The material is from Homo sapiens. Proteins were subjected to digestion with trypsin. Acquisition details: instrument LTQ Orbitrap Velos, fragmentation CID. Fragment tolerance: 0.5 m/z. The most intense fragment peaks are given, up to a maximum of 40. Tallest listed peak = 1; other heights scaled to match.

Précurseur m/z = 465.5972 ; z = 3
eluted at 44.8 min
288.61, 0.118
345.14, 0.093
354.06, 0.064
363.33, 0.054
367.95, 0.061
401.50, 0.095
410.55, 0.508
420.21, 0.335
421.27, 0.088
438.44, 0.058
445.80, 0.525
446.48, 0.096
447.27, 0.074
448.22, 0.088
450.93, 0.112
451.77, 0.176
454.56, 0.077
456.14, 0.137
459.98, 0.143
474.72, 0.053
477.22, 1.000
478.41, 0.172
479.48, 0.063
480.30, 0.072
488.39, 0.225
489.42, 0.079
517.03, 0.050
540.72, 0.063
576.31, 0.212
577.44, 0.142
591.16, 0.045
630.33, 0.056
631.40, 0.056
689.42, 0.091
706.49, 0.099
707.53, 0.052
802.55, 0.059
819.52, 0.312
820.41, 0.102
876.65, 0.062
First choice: (-17.03)-QELPVRLANIMK (prob. 95%)
Mods: cyclisation to pyroglutamate on the N-terminus
Formula: C62H107N17O17S
Calculated monoisotopic mass: 1393.7752 Da
Error: -3.9 ppm
Explained intensity: 38%
Residues the ladder does not order: Q1-R6, N9-K12
Fragment assignments: b8^2 (445.80) | b7^2 (410.55) | b7 (819.52) | y5 (576.31) | parent-H2O^3 (459.98) | y5^2 (288.61) | b7 13C (820.41) | b6 (706.49) | b7-H2O^2 (401.50) | y6 (689.42) | b6 13C (707.53)